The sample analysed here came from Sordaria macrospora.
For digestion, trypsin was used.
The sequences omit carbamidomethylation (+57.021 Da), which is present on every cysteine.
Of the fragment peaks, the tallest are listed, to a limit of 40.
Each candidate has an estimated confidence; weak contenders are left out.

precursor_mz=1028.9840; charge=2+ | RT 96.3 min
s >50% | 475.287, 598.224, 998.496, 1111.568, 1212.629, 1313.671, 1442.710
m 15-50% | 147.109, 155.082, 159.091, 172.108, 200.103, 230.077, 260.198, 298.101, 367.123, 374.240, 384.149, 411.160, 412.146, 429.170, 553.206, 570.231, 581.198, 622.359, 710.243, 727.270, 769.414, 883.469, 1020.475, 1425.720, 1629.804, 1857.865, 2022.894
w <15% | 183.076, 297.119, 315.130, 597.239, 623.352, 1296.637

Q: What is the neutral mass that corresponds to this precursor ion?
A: Taking the proton mass 1.00728 off the m/z and then multiplying by 2 gives 2055.953 Da.

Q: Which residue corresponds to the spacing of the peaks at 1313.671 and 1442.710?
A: Gap of 129.039 observed, consistent with residue mass 129.043 for glutamate (E).

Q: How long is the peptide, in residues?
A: Residues: 17.

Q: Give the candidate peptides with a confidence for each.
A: QADNWETTLDNFFTNIK
Estimated probability: 99%
Other contenders: none

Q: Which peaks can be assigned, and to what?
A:
mz,ion
1313.671,y11
598.224,b5-NH3
1442.710,y12
998.496,y8
475.287,y4
1212.629,y10
1111.568,y9
1020.475,precursor-NH3++
883.469,y7
412.146,b4-NH3
622.359,y5
159.091,imm W
374.240,y3
727.270,b6-NH3
411.160,b4-H2O
1857.865,y15
429.170,b4
200.103,b2
230.077,internal DN
298.101,b3-NH3
172.108,a2
260.198,y2
1296.637,y11-NH3
315.130,b3
183.076,b2-NH3
297.119,b3-H2O
597.239,b5-H2O

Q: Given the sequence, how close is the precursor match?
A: Computed m/z 1028.9842, giving -0.2 ppm error.

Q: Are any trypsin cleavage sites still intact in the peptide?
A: Missed cleavages: none.